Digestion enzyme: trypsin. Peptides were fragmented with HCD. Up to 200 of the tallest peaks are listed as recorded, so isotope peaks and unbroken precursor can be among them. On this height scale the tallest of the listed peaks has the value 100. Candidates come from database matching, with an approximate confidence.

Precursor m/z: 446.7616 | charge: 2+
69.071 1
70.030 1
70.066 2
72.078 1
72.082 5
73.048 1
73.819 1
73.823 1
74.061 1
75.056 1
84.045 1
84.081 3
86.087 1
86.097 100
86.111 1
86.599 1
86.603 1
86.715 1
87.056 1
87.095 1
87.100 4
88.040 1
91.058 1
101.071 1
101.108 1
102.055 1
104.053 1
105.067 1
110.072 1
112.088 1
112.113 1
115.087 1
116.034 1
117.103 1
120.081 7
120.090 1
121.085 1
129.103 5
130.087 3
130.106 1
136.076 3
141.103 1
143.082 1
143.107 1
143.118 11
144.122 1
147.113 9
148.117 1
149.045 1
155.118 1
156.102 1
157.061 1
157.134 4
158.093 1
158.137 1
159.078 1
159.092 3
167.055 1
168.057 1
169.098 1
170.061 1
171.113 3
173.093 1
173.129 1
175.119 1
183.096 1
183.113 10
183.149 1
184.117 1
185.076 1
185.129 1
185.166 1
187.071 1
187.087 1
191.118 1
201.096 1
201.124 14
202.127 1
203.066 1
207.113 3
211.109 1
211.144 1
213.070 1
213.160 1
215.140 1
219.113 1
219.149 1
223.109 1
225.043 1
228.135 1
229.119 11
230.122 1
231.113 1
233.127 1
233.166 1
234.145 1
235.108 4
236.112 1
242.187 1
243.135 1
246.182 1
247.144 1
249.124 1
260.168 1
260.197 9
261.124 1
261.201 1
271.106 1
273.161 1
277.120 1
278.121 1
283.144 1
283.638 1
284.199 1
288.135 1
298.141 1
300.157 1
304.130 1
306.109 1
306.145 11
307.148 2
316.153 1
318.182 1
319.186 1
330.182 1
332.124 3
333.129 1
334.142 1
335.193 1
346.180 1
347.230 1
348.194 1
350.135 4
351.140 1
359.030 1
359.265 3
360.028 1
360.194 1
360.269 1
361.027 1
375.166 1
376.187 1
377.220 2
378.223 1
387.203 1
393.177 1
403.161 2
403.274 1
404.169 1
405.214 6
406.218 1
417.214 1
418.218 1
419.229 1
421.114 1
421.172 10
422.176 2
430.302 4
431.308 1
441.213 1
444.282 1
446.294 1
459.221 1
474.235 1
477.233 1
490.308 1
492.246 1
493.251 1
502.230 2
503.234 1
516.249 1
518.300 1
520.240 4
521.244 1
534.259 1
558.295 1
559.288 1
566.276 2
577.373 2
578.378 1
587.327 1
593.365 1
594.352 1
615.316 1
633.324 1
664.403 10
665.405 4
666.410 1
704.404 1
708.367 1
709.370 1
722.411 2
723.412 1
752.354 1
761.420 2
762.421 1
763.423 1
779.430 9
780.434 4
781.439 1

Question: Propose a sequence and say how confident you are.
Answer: LDSFAVIK
Chance of being right: 99%

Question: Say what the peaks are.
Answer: [(147.113, "y1"), (260.197, "y2"), (359.265, "y3"), (430.302, "y4"), (577.373, "y5"), (664.403, "y6"), (779.430, "y7"), (229.119, "b2"), (316.153, "b3"), (534.259, "b5"), (633.324, "b6"), (129.103, "y1-H2O"), (130.087, "y1-NH3"), (242.187, "y2-H2O"), (761.420, "y7-H2O"), (211.109, "b2-H2O"), (298.141, "b3-H2O"), (516.249, "b5-H2O"), (615.316, "b6-H2O"), (201.124, "a2"), (143.118, "internal AV-CO"), (171.113, "internal AV"), (185.166, "internal VI-CO"), (191.118, "internal FA-CO"), (203.066, "internal DS"), (207.113, "internal SF-CO"), (213.160, "internal VI"), (219.113, "internal FA"), (235.108, "internal SF"), (284.199, "internal AVI"), (288.135, "internal SFA-H2O"), (306.145, "internal SFA"), (318.182, "internal FAV"), (332.124, "internal DSF-H2O"), (350.135, "internal DSF"), (405.214, "internal SFAV"), (421.172, "internal DSFA"), (72.082, "imm V"), (84.081, "imm K-NH3"), (86.097, "imm L/I"), (88.040, "imm D"), (101.108, "imm K"), (120.081, "imm F"), (121.085, "imm F+i"), (130.106, "y1-H2O+i"), (144.122, "internal AV-CO+i"), (148.117, "y1+i"), (202.127, "a2+i"), (230.122, "b2+i"), (236.112, "internal SF+i"), (261.201, "y2+i"), (307.148, "internal SFA+i"), (319.186, "internal FAV+i"), (333.129, "internal DSF-H2O+i"), (351.140, "internal DSF+i"), (360.269, "y3+i"), (406.218, "internal SFAV+i"), (422.176, "internal DSFA+i"), (431.308, "y4+i"), (578.378, "y5+i"), (665.405, "y6+i"), (666.410, "y6+2i"), (762.421, "y7-H2O+i"), (763.423, "y7-H2O+2i"), (780.434, "y7+i"), (781.439, "y7+2i")]

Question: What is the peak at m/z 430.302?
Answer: It is y4 at m/z 430.302: the last 4 residues (AVIK), charge 1+.

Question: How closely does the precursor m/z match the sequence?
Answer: The theoretical m/z is 446.7606, which gives an error of +2.3 ppm.